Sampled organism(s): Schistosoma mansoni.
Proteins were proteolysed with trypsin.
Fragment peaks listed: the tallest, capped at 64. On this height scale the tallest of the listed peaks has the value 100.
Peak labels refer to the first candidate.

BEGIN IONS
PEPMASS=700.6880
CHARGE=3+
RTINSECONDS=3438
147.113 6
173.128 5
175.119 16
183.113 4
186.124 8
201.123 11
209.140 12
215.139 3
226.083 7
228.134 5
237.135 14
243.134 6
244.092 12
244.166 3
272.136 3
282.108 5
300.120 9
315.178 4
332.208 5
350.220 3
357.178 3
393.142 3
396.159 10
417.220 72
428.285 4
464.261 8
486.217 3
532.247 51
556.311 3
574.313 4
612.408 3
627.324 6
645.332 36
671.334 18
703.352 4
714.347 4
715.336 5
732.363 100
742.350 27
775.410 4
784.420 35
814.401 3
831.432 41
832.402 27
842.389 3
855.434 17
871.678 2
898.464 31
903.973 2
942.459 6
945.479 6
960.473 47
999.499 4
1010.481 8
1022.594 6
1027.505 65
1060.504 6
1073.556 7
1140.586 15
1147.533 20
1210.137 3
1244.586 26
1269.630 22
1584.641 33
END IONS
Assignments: y1 175.119, y4 417.220, y5 532.247, y6 645.332, y7 732.363, y8 831.432, y9 960.473, y10 1073.556, b1 186.124, b4 556.311, b5 671.334, b6 784.420, b7 898.464, b8 1027.505, b9 1140.586, b10 1269.630, y2-NH3 272.136, y6-H2O 627.324, y7-H2O 714.347, y7-NH3 715.336, y8-NH3 814.401, y9-H2O 942.459, b8-NH3 1010.481, int(SL-CO) 173.128, int(SL-H2O) 183.113, int(SL) 201.123, int(LE-CO) 215.139, int(IN) 228.134, int(LE) 243.134, int(QD) 244.092, int(QDI) 357.178, int(LEQD) 486.217
Peptide call: [Carbamidomethyl]-KLEQDINELEVSLDGANR (0.65) or K[Carbamidomethyl]LEQDINELEVSLDGANR (0.20)
Neutral mass: 2099.042 Da